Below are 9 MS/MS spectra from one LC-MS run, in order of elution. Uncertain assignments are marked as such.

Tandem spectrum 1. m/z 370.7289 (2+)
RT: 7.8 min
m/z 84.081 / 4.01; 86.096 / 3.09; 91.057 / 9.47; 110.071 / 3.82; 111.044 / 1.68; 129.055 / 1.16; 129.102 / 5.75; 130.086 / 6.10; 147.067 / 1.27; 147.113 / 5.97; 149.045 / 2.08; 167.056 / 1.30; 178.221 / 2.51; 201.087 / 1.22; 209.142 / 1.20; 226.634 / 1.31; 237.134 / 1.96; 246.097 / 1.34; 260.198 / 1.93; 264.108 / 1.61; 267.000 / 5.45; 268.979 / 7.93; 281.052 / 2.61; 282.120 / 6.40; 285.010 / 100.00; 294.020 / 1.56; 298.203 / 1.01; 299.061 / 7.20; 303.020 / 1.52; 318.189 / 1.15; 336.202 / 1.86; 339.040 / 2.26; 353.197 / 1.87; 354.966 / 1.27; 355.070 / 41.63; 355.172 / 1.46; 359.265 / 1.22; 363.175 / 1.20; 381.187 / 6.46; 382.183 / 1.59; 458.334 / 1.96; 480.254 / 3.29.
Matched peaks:
- y1 +K, 147.113
- y2 +L, 260.198
- y3 +V, 359.265
- y4 +V, 458.334
- y5++ +H, 298.203
- b3 +GSH, 282.120
- b4 +V, 381.187
- b5 +V, 480.254
- y1-H2O, 129.102
- y1-NH3, 130.086
- b3-H2O, 264.108
- b4-H2O, 363.175
- immonium K-NH3, 84.081
- immonium L/I, 86.096
- immonium H, 110.071
Ranked matches:
1. GSHVVLK picked at isotope +1, secure, 98%
Backbone bonds with an ion: 5 of 6; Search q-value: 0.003; Measured neutral mass: 739.443 Da (M+1 peak)

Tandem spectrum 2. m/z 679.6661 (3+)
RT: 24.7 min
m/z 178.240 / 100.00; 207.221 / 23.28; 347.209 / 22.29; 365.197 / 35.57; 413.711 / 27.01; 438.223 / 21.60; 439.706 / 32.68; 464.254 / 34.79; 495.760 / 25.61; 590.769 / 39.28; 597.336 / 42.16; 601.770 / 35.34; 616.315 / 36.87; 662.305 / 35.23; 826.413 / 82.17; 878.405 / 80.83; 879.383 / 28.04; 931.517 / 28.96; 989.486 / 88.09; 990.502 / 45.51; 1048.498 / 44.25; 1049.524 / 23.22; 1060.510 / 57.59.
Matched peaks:
- y3 +TAR, 347.209
- y5 +HI, 597.336
- y8 +GGD, 826.413
- y8++, 413.711
- y9 +Y, 989.486
- y10 +A, 1060.510
- b4, 365.197
- b5 +V, 464.254
- b9, 878.405
- b9++, 439.706
- b11 +VA, 1048.498
Ranked matches:
1. GGLHVDSPDVAYGGDHITAR, probable, 90%
Precursor error: +2.6 ppm; Backbone bonds with an ion: 8 of 19; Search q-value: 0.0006; Measured neutral mass: 2035.976 Da

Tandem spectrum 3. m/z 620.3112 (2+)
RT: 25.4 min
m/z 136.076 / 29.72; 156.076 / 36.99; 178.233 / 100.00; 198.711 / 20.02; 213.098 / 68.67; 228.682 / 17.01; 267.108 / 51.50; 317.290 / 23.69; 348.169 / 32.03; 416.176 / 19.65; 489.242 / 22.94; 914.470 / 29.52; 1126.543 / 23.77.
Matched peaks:
- y1 +H, 156.076
- y2 +G, 213.098
- y4 +YI, 489.242
- b2 +HE, 267.108
- b3-H2O, 348.169
- immonium Y, 136.076
Ranked matches:
1. HEVTLGNYIGH, probable, 90%
Precursor error: +2.8 ppm; Backbone bonds with an ion: 4 of 10; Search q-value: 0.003; Measured neutral mass: 1238.608 Da

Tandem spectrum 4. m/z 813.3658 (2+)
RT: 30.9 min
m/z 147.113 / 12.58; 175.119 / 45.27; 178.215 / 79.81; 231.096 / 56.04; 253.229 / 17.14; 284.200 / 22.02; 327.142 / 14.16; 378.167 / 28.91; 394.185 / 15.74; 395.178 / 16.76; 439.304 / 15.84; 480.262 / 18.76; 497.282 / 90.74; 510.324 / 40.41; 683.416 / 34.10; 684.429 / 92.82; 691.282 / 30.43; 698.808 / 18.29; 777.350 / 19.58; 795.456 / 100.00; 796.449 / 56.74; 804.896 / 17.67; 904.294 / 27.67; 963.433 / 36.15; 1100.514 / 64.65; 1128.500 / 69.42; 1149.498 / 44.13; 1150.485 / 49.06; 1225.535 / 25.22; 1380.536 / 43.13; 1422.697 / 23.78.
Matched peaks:
- y1 +K, 147.113
- y7, 777.350
- y10 +WAD, 1149.498
- b2 +TE, 231.096
- b3 +F, 378.167
- b12, 1380.536
- y4-H2O, 480.262
Ranked matches:
1. TEFVWADGAEHDVK with a sodium ion in place of a proton (+21.982 Da) (unlocalised), probable, 90%
Measured neutral mass: 1624.717 Da

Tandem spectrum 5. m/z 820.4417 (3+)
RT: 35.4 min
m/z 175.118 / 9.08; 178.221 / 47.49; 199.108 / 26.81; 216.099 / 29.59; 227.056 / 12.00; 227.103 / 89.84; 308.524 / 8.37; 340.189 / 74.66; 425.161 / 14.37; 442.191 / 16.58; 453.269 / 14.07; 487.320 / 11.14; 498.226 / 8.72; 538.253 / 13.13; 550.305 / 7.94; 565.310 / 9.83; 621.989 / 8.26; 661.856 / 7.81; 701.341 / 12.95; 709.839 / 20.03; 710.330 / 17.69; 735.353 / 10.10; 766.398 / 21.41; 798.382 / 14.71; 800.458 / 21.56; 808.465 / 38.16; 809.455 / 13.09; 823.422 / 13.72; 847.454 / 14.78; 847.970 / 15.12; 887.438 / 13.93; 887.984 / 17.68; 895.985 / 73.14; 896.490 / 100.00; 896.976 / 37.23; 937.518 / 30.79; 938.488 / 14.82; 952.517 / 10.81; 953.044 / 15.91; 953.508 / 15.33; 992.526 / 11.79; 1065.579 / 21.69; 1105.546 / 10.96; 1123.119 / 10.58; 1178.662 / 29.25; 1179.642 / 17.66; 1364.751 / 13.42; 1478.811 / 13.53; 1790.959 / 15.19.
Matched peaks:
- y4, 487.320
- y7 +NQA, 800.458
- y8 +H, 937.518
- y9 +Q, 1065.579
- y10 +L, 1178.662
- y12 +SV, 1364.751
- y13 +N, 1478.811
- y15++ +SQ, 847.454
- y16 +P, 1790.959
- y16++, 895.985
- y17++ +L, 952.517
- b2 +TN, 216.099
- b4 +PE, 442.191
- b4-NH3, 425.161
- b5-NH3, 538.253
- int(PEI), 340.189
- int(PEIL), 453.269
- y16++ isotope, 896.490
Ranked matches:
1. TNPEILPSQNSVLQHNQANIIK picked at isotope +1, secure, 99%
Backbone bonds with an ion: 12 of 21; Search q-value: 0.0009; Measured neutral mass: 2458.303 Da (M+1 peak)

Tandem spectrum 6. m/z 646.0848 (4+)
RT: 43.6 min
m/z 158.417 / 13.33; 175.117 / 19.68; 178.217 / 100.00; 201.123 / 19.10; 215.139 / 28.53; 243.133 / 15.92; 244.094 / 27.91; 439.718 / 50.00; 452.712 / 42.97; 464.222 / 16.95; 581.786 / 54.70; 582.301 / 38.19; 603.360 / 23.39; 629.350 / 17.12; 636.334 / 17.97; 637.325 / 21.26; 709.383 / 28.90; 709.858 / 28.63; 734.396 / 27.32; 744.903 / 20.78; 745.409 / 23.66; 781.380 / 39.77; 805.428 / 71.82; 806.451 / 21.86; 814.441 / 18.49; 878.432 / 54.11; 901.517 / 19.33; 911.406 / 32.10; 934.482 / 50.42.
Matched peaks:
- y7, 781.380
- y8 +P, 878.432
- y8++, 439.718
- y11++ +ALT, 582.301
- y15++, 745.409
- b2 +EL, 243.133
- b11++, 581.786
- y2-NH3, 201.123
- y16-NH3++, 805.428
- a2, 215.139
Ranked matches:
1. ELVAFHEAGHAVVGALTPGYDEVAK picked at isotope +1, probable, 90%
Backbone bonds with an ion: 6 of 24; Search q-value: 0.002; Measured neutral mass: 2580.310 Da (M+1 peak)

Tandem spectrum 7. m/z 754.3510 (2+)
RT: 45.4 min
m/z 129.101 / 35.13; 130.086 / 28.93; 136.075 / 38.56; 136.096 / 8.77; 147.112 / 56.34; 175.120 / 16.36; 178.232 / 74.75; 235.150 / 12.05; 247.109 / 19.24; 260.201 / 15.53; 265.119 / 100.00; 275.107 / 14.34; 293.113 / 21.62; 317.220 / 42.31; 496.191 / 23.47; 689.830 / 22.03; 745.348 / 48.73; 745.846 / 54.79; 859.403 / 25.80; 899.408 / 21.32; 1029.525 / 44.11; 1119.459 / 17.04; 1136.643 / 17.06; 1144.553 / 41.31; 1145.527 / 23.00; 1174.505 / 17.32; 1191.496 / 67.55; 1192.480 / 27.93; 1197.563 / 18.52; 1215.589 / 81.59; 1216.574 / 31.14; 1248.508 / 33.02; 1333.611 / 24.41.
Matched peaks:
- y1 +K, 147.112
- y2 +L, 260.201
- y3 +G, 317.220
- y9, 1029.525
- y10 +D, 1144.553
- y11 +A, 1215.589
- y12++ +Y, 689.830
- b2 +EY, 293.113
- b10, 1191.496
- b11 +G, 1248.508
- y1-H2O, 129.101
- y1-NH3, 130.086
- y11-H2O, 1197.563
- b2-H2O, 275.107
- a2, 265.119
- prec-H2O++, 745.348
- prec-NH3++, 745.846
- immonium Y, 136.075
Ranked matches:
1. EYADGLELYDGLK with a sodium ion in place of a proton (+21.982 Da); the site is not settled, probable, 90%
Measured neutral mass: 1506.687 Da

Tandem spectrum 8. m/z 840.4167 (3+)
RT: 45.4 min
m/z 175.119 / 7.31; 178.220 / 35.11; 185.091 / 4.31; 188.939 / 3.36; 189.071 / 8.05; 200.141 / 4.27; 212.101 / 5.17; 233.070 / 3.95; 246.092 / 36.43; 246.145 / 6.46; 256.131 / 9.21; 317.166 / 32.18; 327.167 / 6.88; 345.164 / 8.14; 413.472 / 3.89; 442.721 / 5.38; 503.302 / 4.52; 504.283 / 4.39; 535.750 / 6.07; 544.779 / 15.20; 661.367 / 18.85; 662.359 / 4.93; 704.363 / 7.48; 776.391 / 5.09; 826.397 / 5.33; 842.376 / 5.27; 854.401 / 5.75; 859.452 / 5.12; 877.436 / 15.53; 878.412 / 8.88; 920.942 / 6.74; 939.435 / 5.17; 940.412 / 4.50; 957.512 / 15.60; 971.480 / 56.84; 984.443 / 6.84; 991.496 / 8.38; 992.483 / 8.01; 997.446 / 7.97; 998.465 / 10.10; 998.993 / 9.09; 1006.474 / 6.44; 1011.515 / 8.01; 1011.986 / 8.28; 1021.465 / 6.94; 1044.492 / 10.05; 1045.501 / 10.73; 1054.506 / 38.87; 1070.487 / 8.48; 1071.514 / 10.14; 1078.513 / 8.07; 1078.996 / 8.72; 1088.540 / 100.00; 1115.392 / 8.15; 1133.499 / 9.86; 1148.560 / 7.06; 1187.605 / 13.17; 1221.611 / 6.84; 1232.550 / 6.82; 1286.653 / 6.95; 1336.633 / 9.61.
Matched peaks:
- y2 +NL, 246.145
- y10, 1070.487
- y10++, 535.750
- b2 +KA, 200.141
- b6, 704.363
- b9 +GPV, 957.512
- b11 +YT, 1221.611
- y19-NH3++, 1021.465
Ranked matches:
1. KAFLEDGPVYTNISGGPHM[Oxidation]IENL picked at isotope +1, uncertain, 50%
Measured neutral mass: 2518.228 Da (M+1 peak)

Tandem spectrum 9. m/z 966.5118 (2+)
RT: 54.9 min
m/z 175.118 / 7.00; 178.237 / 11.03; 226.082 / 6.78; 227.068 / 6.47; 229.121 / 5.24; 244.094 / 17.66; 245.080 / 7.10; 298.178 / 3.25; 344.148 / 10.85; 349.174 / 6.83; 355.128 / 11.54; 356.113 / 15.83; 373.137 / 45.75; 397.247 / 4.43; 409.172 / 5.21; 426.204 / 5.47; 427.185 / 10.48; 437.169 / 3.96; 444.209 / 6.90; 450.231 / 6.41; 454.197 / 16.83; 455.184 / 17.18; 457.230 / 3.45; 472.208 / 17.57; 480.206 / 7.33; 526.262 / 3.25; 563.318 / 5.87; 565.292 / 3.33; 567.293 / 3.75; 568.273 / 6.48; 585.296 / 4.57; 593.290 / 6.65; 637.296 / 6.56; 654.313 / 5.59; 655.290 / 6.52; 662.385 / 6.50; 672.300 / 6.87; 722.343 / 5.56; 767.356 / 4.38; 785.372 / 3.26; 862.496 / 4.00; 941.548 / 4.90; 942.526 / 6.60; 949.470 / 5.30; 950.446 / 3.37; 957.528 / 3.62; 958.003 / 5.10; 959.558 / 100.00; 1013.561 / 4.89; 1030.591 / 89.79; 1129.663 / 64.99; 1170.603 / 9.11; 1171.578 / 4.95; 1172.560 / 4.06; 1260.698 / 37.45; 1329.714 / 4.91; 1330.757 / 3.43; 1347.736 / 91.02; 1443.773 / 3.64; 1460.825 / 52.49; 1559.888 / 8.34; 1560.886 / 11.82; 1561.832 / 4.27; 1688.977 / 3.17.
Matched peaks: none made
Ranked matches: unknown
Measured neutral mass: 1931.009 Da

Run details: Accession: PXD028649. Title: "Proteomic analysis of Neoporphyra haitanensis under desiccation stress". The sample is from Pyropia haitanensis. The study asks how the intertidal red alga Neoporphyra haitanensis responds at the protein level to desiccation and rehydration cycling. Thalli were air-dried to set relative water contents and then rehydrated. These runs compare fully hydrated thalli with thalli dried to 5% relative water content, using label-free proteomics. Freeze-dried thalli lysed in SDT buffer, acetone-precipitated, trypsin-digested, desalted; peptides fractionated and analysed by nano-LC (Easy-nLC 1200, PepMap C18) MS/MS on an Orbitrap Fusion Lumos; label-free quantification. Sample conditions: material: thalli; treatment: desiccation to 5% relative water content. Proteolytic enzyme: trypsin. Mass spectrometer Orbitrap Fusion Lumos, fragmentation HCD.